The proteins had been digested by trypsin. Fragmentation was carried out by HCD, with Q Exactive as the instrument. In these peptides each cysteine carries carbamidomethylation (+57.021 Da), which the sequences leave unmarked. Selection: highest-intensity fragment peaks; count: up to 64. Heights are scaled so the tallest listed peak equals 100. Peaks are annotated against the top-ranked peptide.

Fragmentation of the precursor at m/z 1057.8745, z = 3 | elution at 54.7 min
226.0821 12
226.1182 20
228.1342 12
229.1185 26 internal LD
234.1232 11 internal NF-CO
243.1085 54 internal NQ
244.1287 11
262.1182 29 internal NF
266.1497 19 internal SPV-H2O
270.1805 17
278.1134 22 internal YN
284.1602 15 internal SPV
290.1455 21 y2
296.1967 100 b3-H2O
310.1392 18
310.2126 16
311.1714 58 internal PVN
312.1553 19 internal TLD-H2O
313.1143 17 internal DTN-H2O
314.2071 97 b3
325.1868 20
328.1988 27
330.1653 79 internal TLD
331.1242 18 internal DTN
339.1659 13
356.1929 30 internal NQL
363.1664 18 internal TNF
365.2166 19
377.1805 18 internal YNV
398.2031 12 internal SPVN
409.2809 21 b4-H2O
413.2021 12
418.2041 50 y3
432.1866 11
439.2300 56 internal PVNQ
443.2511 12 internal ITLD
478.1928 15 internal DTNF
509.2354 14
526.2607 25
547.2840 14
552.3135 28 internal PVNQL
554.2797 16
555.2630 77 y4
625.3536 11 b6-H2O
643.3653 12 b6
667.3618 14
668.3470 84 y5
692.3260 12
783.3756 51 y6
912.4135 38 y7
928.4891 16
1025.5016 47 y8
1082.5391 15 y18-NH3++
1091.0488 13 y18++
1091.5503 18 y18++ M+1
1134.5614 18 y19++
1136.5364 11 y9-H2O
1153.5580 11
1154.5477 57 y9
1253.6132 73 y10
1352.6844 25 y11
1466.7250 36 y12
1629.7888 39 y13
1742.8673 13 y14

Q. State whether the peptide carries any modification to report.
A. Yes. The peptide carries the following: deamidation on N26.

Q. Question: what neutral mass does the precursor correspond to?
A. Mass (neutral) 3170.602 Da, computed as (m/z − 1.00728) × 3.

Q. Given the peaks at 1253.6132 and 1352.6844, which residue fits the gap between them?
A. Gap: 99.0712 | Match: valine (V) | Residue mass: 99.0684

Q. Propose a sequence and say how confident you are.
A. {"VITLDTNFSPVNQLYNVVELEDIHQN(+0.98)R": 0.90, "VITLDTNFSPVNQLYNVVELEDIHQ(+0.98)NR": 0.10}
The fragments leave the site open.

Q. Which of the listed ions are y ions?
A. y2, y3, y4, y5, y6, y7, y8, y9, y10, y11, y12, y13, y14, y18 and y19.

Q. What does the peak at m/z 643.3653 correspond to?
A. The peak at m/z 643.3653 is assigned to b6, which represents the first 6 residues (VITLDT), charge 1+.

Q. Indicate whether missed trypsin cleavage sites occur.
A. Zero.

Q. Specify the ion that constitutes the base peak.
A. Identity of m/z 296.1967: b3-H2O - the first 3 residues (VIT), charge 1+ after loss of water.